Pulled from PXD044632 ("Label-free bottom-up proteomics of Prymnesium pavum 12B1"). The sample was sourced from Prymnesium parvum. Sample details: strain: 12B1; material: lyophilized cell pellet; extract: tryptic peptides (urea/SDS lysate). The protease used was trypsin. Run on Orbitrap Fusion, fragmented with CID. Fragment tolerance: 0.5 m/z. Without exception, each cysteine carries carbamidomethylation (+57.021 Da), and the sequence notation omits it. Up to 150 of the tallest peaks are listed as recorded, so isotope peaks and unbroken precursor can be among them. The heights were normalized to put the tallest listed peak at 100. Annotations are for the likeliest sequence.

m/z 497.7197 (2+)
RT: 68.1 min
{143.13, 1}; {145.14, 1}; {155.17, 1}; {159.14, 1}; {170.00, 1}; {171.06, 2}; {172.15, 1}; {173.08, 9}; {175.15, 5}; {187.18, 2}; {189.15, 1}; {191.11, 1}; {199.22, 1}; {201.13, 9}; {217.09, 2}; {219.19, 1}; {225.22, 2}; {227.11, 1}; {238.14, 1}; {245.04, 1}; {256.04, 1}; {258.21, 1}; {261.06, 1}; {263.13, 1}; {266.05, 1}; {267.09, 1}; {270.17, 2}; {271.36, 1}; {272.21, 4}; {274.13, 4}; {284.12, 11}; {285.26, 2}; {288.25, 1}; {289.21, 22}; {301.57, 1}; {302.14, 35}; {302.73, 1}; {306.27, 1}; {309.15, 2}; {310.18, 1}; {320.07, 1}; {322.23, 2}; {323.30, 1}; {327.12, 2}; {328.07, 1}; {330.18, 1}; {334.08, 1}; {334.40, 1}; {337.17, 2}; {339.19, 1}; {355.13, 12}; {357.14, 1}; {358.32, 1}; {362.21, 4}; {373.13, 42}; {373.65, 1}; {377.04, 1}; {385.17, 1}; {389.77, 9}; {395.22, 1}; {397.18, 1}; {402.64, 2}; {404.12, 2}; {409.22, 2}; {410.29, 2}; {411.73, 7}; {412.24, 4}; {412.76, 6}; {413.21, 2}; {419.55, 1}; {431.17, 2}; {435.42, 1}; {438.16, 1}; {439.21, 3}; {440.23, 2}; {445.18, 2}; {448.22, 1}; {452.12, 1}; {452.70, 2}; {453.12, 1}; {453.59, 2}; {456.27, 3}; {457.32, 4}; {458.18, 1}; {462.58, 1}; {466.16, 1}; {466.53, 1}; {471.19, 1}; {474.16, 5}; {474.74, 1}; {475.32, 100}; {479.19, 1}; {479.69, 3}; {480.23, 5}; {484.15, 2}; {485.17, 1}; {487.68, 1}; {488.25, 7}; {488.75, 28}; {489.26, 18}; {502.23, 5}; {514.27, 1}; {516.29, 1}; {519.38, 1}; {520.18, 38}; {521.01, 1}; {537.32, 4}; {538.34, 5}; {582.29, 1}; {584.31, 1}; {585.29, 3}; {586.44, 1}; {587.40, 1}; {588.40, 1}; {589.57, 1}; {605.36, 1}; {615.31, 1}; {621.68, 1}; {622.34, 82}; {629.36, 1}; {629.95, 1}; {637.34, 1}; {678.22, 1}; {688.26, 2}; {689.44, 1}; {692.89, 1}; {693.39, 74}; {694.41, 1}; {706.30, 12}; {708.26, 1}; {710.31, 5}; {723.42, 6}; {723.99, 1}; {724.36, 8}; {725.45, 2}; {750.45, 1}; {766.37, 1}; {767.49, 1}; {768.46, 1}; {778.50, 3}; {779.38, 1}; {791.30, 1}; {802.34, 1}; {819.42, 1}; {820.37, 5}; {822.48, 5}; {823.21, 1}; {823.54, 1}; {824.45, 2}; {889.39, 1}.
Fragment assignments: [(175.15, "y1 +R"), (289.21, "y2 +N"), (475.32, "y3 +W"), (622.34, "y4 +F"), (693.39, "y5 +A"), (822.48, "y6 +E"), (411.73, "y6^2"), (173.08, "b2 +DG"), (302.14, "b3 +E"), (373.13, "b4 +A"), (520.18, "b5 +F"), (706.30, "b6 +W"), (820.37, "b7 +N"), (272.21, "y2-17"), (457.32, "y3-18"), (284.12, "b3-18"), (355.13, "b4-18"), (502.23, "b5-18"), (274.13, "a3"), (488.75, "p-18^2"), (458.18, "y3-18 isotope"), (521.01, "b5 isotope"), (694.41, "y5 isotope")]
Putative peptide: DGEAFWNR, almost certain, 99%
PTMs: none
Formula: C44H59N13O14
Theoretical neutral mass: 993.4304 Da
Protein match: ShKT domain-containing protein (AB1Y20_022806, A0AB34JET2)
Residues: 112-119
Observed mass: 993.425 Da